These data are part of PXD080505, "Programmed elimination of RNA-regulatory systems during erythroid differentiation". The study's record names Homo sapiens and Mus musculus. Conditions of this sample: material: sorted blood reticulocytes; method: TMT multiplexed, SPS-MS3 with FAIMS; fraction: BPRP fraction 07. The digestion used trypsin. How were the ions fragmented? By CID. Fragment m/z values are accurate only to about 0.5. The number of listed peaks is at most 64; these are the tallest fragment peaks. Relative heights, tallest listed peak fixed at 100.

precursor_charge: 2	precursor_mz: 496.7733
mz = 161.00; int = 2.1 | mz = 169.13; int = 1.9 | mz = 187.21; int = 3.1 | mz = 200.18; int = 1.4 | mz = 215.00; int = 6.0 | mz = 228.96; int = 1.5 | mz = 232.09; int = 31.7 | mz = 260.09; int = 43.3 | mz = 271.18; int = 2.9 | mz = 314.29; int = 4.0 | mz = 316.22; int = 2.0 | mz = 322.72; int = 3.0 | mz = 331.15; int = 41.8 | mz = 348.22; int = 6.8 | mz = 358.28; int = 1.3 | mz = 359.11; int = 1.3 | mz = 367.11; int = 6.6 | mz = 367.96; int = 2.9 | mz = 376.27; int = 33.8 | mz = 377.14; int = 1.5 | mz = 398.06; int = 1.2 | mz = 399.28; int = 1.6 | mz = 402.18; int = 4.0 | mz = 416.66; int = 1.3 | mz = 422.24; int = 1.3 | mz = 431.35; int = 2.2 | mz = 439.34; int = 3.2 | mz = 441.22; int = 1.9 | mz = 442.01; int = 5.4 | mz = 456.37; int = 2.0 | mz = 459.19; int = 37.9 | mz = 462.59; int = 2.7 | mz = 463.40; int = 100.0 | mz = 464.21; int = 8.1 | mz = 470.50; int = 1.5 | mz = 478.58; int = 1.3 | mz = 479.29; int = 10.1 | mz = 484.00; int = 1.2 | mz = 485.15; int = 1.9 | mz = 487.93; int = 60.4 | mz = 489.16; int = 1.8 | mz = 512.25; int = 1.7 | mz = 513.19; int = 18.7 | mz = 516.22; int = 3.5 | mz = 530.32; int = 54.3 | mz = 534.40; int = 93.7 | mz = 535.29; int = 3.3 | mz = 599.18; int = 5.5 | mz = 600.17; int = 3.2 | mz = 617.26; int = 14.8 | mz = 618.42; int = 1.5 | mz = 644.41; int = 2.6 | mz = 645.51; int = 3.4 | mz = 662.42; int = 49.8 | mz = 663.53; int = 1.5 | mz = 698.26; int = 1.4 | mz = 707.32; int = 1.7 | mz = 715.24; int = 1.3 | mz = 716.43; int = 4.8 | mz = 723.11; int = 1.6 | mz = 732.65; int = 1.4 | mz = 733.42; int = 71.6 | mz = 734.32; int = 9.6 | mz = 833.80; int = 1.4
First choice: C(+57.02)VAQASK(+229.16) (high)
Modified residues: carbamidomethylation on C1 and a TMT 6/10/11-plex tag on K7
Formula: C38[13C]4H74N11[15N]O13S
Backbone bonds with an ion: 5 of 6
Measured neutral mass: 991.532 Da
Residues whose order the peaks leave open: C1-V2
Annotation: y1 = 376.27, y2 = 463.40, y3 = 534.40, y4 = 662.42, y5 = 733.42, b2 = 260.09, b3 = 331.15, b4 = 459.19, b5 = 530.32, b6 = 617.26, y4-H2O = 644.41, y5-NH3 = 716.43, b5-NH3 = 513.19, b6-H2O = 599.18, a2 = 232.09, parent-H2O²⁺ = 487.93, y1 iso1 = 377.14, y2 iso1 = 464.21, y3 iso1 = 535.29, b6 iso1 = 618.42, y4 iso1 = 663.53, y5 iso1 = 734.32